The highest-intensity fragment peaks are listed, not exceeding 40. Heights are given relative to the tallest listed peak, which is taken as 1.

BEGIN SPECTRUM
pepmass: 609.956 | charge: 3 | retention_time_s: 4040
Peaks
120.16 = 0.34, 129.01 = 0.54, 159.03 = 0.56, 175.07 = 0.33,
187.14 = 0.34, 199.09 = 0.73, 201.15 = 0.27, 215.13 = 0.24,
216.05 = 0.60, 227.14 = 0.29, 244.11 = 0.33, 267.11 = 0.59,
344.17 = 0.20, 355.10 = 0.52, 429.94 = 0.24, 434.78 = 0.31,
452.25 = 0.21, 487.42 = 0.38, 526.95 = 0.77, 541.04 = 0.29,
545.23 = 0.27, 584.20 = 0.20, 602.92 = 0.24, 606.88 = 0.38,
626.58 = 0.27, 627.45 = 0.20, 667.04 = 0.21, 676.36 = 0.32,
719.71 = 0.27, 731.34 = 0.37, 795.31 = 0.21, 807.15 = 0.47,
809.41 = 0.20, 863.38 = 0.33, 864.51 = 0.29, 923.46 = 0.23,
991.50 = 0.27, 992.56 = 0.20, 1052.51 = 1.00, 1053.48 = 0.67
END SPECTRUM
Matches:
1. SQSSWSLPSHWSPWR 99%
Formula: C84H114N24O23; Monoisotopic mass: 1826.8489 Da; Protein's organism: Mus musculus; Order not fixed by the main ion series: S1-Q2, S6-L7, P8-S9, S12-W14
Fragment annotation:
ion	m/z
W immonium	159.03
y1+	175.07
b2-NH3+	199.09
b2+	216.05
y2-NH3+	344.17
y6++	434.78
y8++	526.95
y4+	545.23
y10++	626.58
y11++	719.71
y5+	731.34
y13++	807.15
y8+	1052.51
y8+ isotope	1053.48

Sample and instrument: The biological source of the sample is Mus musculus. Conditions of this sample: strain: Swiss; material: brain synaptic membrane fraction; time: postnatal day 15. Digestion of the proteins employed trypsin. The fragmentation method was HCD, and the measurements were made on Orbitrap Fusion. Expect fragment mass errors of up to 0.5 m/z.